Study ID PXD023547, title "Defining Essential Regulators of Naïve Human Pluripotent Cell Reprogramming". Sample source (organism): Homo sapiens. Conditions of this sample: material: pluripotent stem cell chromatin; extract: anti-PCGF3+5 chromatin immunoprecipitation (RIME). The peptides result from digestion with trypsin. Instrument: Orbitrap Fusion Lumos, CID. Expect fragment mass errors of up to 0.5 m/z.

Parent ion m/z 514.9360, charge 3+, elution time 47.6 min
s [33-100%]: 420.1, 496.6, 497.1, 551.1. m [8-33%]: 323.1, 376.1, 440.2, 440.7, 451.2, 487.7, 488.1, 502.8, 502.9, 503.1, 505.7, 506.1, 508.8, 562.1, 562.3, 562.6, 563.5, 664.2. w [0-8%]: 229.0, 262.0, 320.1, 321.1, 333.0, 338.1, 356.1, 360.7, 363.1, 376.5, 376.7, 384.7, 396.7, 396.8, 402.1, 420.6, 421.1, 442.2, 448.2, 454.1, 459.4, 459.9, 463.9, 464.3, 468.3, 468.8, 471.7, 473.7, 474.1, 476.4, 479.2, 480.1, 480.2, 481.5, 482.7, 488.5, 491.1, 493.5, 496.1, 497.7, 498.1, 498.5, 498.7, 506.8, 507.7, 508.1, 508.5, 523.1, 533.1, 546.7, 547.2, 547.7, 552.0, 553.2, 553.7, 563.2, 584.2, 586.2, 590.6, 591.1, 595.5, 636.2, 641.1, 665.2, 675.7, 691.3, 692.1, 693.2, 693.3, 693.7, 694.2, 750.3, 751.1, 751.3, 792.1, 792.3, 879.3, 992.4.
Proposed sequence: [TMTpro]-AM[Oxidation]LDQLMGTSR (confidence 99%)
PTMs: a TMTpro tag on the N-terminus and oxidation on M2 | Calculated mass: 1541.7866 Da | Share of listed intensity explained: 41% | Source protein: Putative RNA-binding protein Luc7-like 2 (LUC7L2, Q9Y383) | Protein's organism: Homo sapiens | Precursor neutral mass: 1541.786 Da | Order taken from the database: S10-R11
Labelled peaks: 496.6 b6^2 | 420.1 y4 | 551.1 y5 | 562.1 b7^2 | 440.2 b5^2 | 508.8 parent-H2O^3 | 376.1 b1 | 664.2 y6 | 487.7 b6-H2O^2 | 552.0 y5 M+1 | 879.3 b5 | 665.2 y6 M+1 | 363.1 y3 | 262.0 y2 | 523.1 b2 | 792.3 y7 | 992.4 b6 | 636.2 b3